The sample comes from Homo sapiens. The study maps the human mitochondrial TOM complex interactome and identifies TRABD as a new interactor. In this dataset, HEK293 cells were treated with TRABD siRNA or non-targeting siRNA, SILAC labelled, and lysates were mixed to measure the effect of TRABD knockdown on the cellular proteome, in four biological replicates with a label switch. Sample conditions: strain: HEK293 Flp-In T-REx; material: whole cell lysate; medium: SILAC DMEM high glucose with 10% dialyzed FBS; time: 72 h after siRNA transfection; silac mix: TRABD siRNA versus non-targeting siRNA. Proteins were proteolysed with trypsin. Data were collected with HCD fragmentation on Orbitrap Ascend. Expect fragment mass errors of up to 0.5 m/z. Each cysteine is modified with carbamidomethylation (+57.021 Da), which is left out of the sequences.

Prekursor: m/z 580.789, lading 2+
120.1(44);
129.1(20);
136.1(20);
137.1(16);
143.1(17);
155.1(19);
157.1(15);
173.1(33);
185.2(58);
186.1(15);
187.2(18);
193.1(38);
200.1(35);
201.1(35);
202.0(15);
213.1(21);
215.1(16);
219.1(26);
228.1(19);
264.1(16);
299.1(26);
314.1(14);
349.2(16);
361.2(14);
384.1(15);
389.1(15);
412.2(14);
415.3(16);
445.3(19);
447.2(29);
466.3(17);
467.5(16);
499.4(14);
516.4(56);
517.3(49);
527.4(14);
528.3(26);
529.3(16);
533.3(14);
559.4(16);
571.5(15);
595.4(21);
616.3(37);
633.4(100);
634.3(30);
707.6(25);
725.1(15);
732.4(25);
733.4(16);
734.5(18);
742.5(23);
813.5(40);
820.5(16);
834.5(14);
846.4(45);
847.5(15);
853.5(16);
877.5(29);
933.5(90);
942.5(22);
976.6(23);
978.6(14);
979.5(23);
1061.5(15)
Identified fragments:
185.2 → y(1) +R(+10.01)
447.2 → y(3) +FD
633.4 → y(4) +W
732.4 → y(5) +V
846.4 → y(6) +N
933.5 → y(7) +S
228.1 → b(3) +GGI
528.3 → b(6) +SNV
976.6 → b(9) +WFD
616.3 → y(4)-NH3
412.2 → b(5)-NH3
200.1 → a(3)
120.1 → imm. F
634.3 → y(4)+i
733.4 → y(5)+i
847.5 → y(6)+i
Best match: GGISNVWFDR(+10.01) [confident, 99%]
Monoisotopic mass: 1159.5650 Da | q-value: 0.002 | Residues whose order the peaks leave open: G1-I3, F8-D9